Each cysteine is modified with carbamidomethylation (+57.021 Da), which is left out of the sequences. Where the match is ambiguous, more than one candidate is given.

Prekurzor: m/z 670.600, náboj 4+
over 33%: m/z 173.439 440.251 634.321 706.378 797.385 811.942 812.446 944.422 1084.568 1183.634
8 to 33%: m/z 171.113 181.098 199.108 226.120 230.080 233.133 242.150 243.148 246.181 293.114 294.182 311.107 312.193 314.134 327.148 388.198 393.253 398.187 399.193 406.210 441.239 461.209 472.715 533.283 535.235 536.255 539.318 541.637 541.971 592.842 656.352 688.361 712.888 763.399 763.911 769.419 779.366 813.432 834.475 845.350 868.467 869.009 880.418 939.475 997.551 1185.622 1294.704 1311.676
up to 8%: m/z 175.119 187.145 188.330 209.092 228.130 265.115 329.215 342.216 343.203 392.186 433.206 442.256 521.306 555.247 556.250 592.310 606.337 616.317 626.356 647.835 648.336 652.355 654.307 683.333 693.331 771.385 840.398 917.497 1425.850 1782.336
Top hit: NKYEVYM[Oxidation]LPTLQVSYKPTDFVK 0.99
PTMs: oxidation on M7; Calculated mass: 2678.3666 Da; Intensity explained: 68%; Bonds covered: 15 of 21; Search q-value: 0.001; Protein's organism: Fusobacterium nucleatum; Precursor neutral mass: 2678.371 Da; Termini: one end was not made by the enzyme
Peak annotations: y14 2+ iso1 at 812.446, y14 2+ at 811.942, y6 at 706.378, b5 at 634.321, b6 at 797.385, y9 at 1084.568, internal PTLQ at 440.251, y10 at 1183.634, b7 at 944.422, y12 2+ at 712.888, b6 2+ at 399.193, internal PTLQV at 539.318, internal PT at 199.108, y7 at 834.475, y3 at 393.253, y14 3+ iso1 at 541.971, internal PT-H2O at 181.098, internal LQ at 242.150, y11 2+ at 656.352, internal LPT-H2O at 294.182, y6-H2O at 688.361, y14 3+ at 541.637, b3 at 406.210, b7-CH4SO at 880.418, internal PT-CO at 171.113, y11 at 1311.676, b2-NH3 at 226.120, y8 at 997.551, internal LPT at 312.193, internal YM[Oxidation] at 311.107, b7 2+ at 472.715, y2 at 246.181, b2 at 243.148, internal PTD at 314.134, internal YE at 293.114, b3-H2O at 388.198, b6-H2O at 779.366, y11-NH3 2+ iso1 at 648.336, b5-H2O at 616.317, internal PTLQVS at 626.356, y11-NH3 2+ at 647.835, internal YEVY at 555.247, y10 2+ at 592.310

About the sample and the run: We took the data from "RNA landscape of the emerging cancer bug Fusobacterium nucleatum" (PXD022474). The material is from Fusobacterium nucleatum subsp. nucleatum ATCC 23726. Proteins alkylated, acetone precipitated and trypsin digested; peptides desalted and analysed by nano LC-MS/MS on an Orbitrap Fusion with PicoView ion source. The sample: strain: ATCC 23726. For digestion, trypsin was used. Spectra were recorded on Orbitrap Fusion using HCD fragmentation.